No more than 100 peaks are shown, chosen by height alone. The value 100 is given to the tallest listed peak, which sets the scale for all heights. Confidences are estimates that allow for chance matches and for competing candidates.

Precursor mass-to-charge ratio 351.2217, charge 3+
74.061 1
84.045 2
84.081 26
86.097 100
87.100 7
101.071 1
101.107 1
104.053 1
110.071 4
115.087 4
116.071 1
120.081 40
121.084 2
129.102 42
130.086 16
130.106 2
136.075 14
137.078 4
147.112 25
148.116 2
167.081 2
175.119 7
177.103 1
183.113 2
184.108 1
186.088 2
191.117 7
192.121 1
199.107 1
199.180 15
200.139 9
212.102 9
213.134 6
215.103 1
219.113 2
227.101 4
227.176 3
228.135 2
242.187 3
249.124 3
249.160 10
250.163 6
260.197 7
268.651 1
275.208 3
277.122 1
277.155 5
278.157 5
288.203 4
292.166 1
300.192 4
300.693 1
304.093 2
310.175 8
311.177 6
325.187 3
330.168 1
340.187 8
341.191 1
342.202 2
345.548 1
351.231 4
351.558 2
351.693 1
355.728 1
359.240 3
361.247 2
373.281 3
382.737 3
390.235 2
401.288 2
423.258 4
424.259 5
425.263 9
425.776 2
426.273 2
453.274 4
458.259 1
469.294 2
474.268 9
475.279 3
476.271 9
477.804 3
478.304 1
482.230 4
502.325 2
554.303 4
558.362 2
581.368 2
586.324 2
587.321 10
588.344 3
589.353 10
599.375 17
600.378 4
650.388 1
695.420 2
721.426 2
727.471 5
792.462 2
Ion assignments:
* 74.061 = y1++
* 84.045 = immonium E-H2O
* 84.081 = immonium K-NH3
* 86.097 = immonium L/I
* 87.100 = immonium L/I M+1
* 101.107 = immonium K
* 129.102 = y1-H2O+
* 130.086 = y1-NH3+
* 130.106 = y1-H2O+ M+1
* 147.112 = y1+
* 148.116 = y1+ M+1
* 184.108 = a2+
* 212.102 = b2+
* 242.187 = y2-H2O+
* 260.197 = y2+
* 300.192 = y5++
* 300.693 = y5++ M+1
* 325.187 = b3+
* 340.187 = int PEL
* 341.191 = int PEL M+1
* 345.548 = p-NH3+++
* 355.728 = y6-NH3++
* 373.281 = y3+
* 453.274 = int PELL
* 469.294 = y8-NH3++
* 477.804 = y8++
* 478.304 = y8++ M+1
* 502.325 = y4+
* 581.368 = y5-H2O+
* 599.375 = y5+
* 600.378 = y5+ M+1
* 727.471 = y6+
* 792.462 = b7+
Best match: PNLKPELLK 0.99
Elemental formula: C49H86N12O13; Calculated mass: 1050.6437 Da; Precursor mass error: -0.4 ppm; Matched intensity: 51%; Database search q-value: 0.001; Precursor neutral mass: 1050.643 Da; Residues whose order the peaks leave open: none

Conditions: The sample comes from Maribacter sp. MAR_2009_72. Cells pelleted, bead-beating lysis, short SDS-PAGE run, in-gel trypsin digestion, C18 desalting; EASY-nLC 1200 with self-packed C18 column, 85 min gradient, Q Exactive HF data-dependent top 15 acquisition, label-free quantification. The sample: strain: MAR_2009_72 (DSM 29384); material: cells; medium: HaHa_100V with 0.3 g/L casamino acids; treatment: galactose; dose: 2 g/L; time: harvest at OD600 0.25. Digest: trypsin. Acquisition: HCD on Q Exactive HF.